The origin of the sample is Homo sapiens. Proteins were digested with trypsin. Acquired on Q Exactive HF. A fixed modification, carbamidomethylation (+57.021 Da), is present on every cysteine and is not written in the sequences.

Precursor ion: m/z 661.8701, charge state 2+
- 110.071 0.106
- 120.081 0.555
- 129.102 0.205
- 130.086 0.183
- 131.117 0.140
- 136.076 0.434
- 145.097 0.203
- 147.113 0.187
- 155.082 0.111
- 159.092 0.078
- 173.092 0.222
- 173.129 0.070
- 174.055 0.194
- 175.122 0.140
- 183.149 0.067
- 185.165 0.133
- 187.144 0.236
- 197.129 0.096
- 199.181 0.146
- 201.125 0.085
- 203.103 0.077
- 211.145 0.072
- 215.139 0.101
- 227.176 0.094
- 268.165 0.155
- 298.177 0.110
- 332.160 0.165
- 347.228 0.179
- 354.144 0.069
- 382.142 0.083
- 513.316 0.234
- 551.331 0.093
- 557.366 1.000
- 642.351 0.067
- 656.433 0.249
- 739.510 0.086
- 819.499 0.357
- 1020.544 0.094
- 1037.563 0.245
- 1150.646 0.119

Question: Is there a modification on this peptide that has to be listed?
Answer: Yes, the peptide carries dioxidation on W4.

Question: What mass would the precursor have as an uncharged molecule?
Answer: (m/z − 1.00728) × 2 = 1321.726 Da.

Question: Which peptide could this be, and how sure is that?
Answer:
1. ATLW[+31.9898]YVPLSLK 90%

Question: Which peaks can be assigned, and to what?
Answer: 129.102 (y1-H2O), 130.086 (y1-NH3), 136.076 (imm(Y)), 145.097 (a2), 147.113 (y1), 155.082 (b2-H2O), 159.092 (imm(W)), 173.092 (b2), 173.129 (internal LS-CO), 183.149 (internal PL-CO), 187.144 (internal TL-CO), 197.129 (internal VP), 201.125 (internal LS), 211.145 (internal PL), 215.139 (internal TL), 268.165 (b3-H2O), 298.177 (internal PLS), 332.160 (internal LW[+31.9898]), 347.228 (y3), 354.144 (internal W[+31.9898]Y-CO), 382.142 (internal W[+31.9898]Y), 557.366 (y5), 656.433 (y6), 819.499 (y7), 1020.544 (y8-NH3), 1037.563 (y8), 1150.646 (y9)

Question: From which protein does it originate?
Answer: Cytosolic acyl coenzyme A thioester hydrolase (ACOT7, O00154), residues 158 to 168.